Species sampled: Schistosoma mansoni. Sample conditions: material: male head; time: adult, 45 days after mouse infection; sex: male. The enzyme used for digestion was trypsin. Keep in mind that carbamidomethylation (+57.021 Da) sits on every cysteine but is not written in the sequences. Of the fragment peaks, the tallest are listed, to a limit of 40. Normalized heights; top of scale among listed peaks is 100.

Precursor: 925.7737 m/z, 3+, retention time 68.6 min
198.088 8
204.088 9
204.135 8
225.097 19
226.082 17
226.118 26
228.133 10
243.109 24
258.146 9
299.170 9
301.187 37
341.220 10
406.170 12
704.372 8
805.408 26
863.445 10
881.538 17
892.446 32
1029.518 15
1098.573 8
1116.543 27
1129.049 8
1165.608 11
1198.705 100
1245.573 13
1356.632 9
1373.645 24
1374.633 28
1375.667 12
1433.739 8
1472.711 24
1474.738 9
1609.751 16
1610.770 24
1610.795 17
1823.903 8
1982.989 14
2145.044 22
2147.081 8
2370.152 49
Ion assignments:
704.37,y7
805.41,y8
892.45,y9
1029.52,y10
1116.54,y11
1245.57,y12
1373.65,y13
1472.71,y14
1609.75,y15
1823.90,y17
2145.04,y20
2370.15,y22
243.11,b2
406.17,b3
258.15,y5-18(2+)
1356.63,y13-17
225.10,b2-18
226.08,b2-17
226.12,int(PQ)
228.13,int(VQ)
Peptide: QNYPQYSATIHVQESHSTGNITSGR, probability 0.99
Monoisotopic mass: 2774.3008 Da
Precursor error: -0.6 ppm
Share of listed intensity explained: 52%
Cleavages seen: 13 of 24
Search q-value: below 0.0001
Observed mass: 2774.299 Da
Stretches of unproven order: Q1-N2, P4-Q5, Y6-A8, T9-I10, G19-R25